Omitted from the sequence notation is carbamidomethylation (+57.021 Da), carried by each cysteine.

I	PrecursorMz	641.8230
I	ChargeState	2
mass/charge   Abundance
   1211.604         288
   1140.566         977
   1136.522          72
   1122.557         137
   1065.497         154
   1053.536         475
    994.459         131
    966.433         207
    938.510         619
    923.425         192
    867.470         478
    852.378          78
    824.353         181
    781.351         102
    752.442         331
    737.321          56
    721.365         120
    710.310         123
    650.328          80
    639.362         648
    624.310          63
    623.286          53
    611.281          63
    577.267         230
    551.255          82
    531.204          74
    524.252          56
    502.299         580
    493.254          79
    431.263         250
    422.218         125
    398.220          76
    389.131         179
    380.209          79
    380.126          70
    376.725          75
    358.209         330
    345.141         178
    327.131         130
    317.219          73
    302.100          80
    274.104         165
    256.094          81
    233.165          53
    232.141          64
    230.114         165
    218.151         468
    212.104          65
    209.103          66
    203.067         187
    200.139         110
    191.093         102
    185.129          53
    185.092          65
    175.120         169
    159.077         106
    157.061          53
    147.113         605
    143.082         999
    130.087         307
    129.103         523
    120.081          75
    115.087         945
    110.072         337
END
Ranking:
#1 AASDADLHANVAK: confident
Modified residues: none
Chemical formula: C53H87N17O20
Calculated monoisotopic mass: 1281.6313 Da
Error: +0.1 ppm
Bond coverage: 12 of 12
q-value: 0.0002
Neutral mass: 1281.631 Da
Stretches of unproven order: none
Explained peaks: 143.08 [b(2)], 1140.57 [y(11)], 115.09 [a(2)], 639.36 [y(6)], 938.51 [y(9)], 147.11 [y(1)], 502.30 [y(5)], 129.10 [y(1)-18], 867.47 [y(8)], 1053.54 [y(10)], 218.15 [y(2)], 110.07 [immonium H], 752.44 [y(7)], 130.09 [y(1)-17], 1211.60 [y(12)], 431.26 [y(4)], 966.43 [b(10)], 203.07 [int SD], 389.13 [int SDAD], 345.14 [b(4)], 230.11 [b(3)], 274.10 [int ASD], 1065.50 [b(11)], 1122.56 [y(11)-18], 327.13 [b(4)-18], 422.22 [int HANV], 200.14 [y(2)-18], 159.08 [int AS], 781.35 [b(8)], 256.09 [int ASD-18], 302.10 [int DAD], 852.38 [b(9)], 376.73 [y(7)^2+], 531.20 [b(6)], 317.22 [y(3)], 209.10 [int HA], 212.10 [b(3)-18], 524.25 [b(11)-18^2+]

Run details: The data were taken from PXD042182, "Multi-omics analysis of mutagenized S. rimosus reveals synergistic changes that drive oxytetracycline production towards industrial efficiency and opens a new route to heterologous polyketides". Sample from Streptomyces rimosus subsp. rimosus. Sample conditions: material: cells. Cleaved with trypsin. The mass spectrometer was Q Exactive HF. The peak lists were processed by MaxQuant, which moves fragments of known charge to their 1+ m/z.